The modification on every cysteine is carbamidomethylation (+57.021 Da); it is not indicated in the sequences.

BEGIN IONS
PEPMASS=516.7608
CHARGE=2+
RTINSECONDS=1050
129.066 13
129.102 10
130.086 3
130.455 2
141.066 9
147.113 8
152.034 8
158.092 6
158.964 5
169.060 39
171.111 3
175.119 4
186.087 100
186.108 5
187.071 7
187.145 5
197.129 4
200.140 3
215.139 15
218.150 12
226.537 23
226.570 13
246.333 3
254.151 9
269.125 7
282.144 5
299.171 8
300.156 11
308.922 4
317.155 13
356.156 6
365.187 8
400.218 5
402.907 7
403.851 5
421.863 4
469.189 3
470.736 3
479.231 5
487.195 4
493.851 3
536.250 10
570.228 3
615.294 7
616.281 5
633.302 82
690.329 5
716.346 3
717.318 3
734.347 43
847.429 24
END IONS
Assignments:
- 147.11: y1 +K
- 365.19: y3 +SM
- 479.23: y4 +N
- 536.25: y5 +G
- 633.30: y6 +P
- 317.16: y6²⁺
- 734.35: y7 +T
- 847.43: y8 +I
- 186.09: b2 +GQ
- 299.17: b3 +I
- 400.22: b4 +T
- 129.10: y1-H2O
- 130.09: y1-NH3
- 615.29: y6-H2O
- 616.28: y6-NH3
- 716.35: y7-H2O
- 717.32: y7-NH3
- 169.06: b2-NH3
- 282.14: b3-NH3
- 158.09: a2
- 187.15: int IT-CO
- 197.13: int IT-H2O
- 215.14: int IT
- 269.13: int PGN
- 356.16: int PGNS
- 487.20: int PGNSM
Candidates:
1) GQITPGNSMK, 50%
2) GQLTPGNSMK, 50%

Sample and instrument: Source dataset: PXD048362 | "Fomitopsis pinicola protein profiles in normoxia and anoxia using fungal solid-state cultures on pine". The origin of the sample is Fomitopsis pinicola. Shotgun proteomics compared the brown-rot fungus Fomitopsis pinicola grown in solid-state culture on pine wood under normoxia (air) and anoxia (nitrogen). The aim was to characterise the molecular changes, including wood-degrading enzymes, induced by each atmosphere. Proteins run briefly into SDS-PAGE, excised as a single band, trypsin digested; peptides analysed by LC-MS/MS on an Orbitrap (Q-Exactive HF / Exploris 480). Proteolytic enzyme: trypsin. Instrument | Orbitrap Exploris 480.